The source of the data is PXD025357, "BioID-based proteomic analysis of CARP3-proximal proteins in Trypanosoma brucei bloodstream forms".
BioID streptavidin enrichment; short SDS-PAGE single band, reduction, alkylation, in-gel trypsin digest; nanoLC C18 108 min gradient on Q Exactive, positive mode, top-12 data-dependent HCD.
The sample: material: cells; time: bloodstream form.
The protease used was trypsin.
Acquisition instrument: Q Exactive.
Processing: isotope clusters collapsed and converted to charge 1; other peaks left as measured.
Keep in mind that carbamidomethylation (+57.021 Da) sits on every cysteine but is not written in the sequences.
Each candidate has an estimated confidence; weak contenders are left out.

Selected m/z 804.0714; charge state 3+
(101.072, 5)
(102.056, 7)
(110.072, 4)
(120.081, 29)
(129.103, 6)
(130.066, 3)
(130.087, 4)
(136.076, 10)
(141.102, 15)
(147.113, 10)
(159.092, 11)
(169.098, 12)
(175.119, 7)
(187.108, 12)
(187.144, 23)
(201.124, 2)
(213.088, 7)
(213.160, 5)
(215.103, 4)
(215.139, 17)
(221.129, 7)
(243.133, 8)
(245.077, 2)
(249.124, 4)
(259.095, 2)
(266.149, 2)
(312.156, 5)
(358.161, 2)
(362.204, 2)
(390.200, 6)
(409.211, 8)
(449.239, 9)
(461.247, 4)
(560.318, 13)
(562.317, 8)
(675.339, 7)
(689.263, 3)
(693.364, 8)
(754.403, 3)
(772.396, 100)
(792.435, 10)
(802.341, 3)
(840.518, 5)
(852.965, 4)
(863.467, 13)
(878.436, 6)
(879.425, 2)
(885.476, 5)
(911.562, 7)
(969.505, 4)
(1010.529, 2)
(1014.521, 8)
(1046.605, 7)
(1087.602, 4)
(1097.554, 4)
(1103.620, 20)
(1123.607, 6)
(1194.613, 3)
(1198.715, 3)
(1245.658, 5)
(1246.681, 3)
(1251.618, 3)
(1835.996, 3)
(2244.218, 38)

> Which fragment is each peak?
147.11: y(1)
362.20: y(3)
449.24: y(4)
562.32: y(5)
693.36: y(6)
792.44: y(7)
863.47: y(8)
1010.53: y(9)
1097.55: y(10)
1194.61: y(11)
1251.62: y(12)
215.14: b(2)
772.40: b(7)
885.48: b(8)
129.10: y(1)-H2O
130.09: y(1)-NH3
675.34: y(6)-H2O
754.40: b(7)-H2O
187.14: a(2)
201.12: VT internal
245.08: DE internal
358.16: LDE internal
101.07: immonium Q
102.06: immonium E
120.08: immonium F

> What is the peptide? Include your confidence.
TILDEVTLNCGPSFAVMLSSQK - almost certain, 99%